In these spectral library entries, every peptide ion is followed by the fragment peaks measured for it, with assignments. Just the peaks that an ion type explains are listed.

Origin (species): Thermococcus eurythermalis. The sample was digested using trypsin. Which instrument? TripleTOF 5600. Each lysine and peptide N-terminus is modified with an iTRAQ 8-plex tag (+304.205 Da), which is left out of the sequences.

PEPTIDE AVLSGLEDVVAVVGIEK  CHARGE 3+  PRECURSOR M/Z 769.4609
171.111 24 int(GL)
376.248 29 b1
451.317 100 y1
475.313 59 b2
562.347 19 y2-18
580.358 59 y2
588.395 53 b3
675.425 35 b4
693.435 18 y3
732.455 41 b5
750.467 71 y4
849.529 35 y5
1019.640 24 y7
1089.621 47 b8
1188.696 34 b9
1358.795 19 b11
ID confidence: 0.99

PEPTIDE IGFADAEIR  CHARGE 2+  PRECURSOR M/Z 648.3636
175.117 26 y1
271.178 10 y2-17
288.202 44 y2
390.300 8 a1
418.290 33 b1
475.313 7 b2
488.280 44 y4
622.381 5 b3
674.353 6 y6
808.456 12 b5
821.404 6 y7
878.433 59 y8
879.488 6 b6
1008.539 11 b7
1295.721 100 parent
ID confidence: 0.99

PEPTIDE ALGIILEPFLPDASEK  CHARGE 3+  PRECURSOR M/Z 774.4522
227.170 9 int(II)
243.132 10 int(LE)
245.126 16 int(PF)
376.247 35 b1
451.311 25 y1
489.323 24 b2
546.343 61 b3
580.350 12 y2
631.437 28 a4
659.439 100 b4
667.380 17 y3
738.420 26 y4
772.509 73 b5
853.461 26 y5
885.597 39 b6
950.497 42 y6
1014.660 45 b7
1258.764 14 b9
ID confidence: 0.99

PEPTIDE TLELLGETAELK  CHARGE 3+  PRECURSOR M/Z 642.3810
406.254 23 b1
451.312 100 y1
519.337 21 b2
564.397 36 y2
620.384 16 a3
648.399 55 b3
693.449 15 y3
761.464 89 b4
874.555 39 b5
931.571 33 b6
1060.617 13 b7
ID confidence: 0.99

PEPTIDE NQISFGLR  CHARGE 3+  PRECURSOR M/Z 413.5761
158.092 45 y1-17
175.116 62 y1
292.128 32 int(SFG)
305.212 24 cleaved tag
328.199 25 y3-17
345.226 31 y3
419.253 100 b1
492.292 26 y4
530.294 16 b2-17
547.312 45 b2
579.317 71 y5
ID confidence: 0.99

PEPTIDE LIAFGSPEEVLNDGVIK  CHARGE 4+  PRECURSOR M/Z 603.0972
199.107 12 int(PE-28)
227.102 26 int(PE)
230.077 10 int(ND)
305.212 14 cleaved tag
356.144 45 int(PEE)
390.295 5 a1
418.291 100 b1
451.315 83 y1
455.215 14 int(PEEV)
503.378 11 a2
531.377 67 b2
564.396 52 y2
574.425 6 a3
720.500 6 y4
749.487 11 b4
806.510 7 b5
875.519 11 b6-18
893.551 16 b6
1248.684 5 b9
ID confidence: 0.99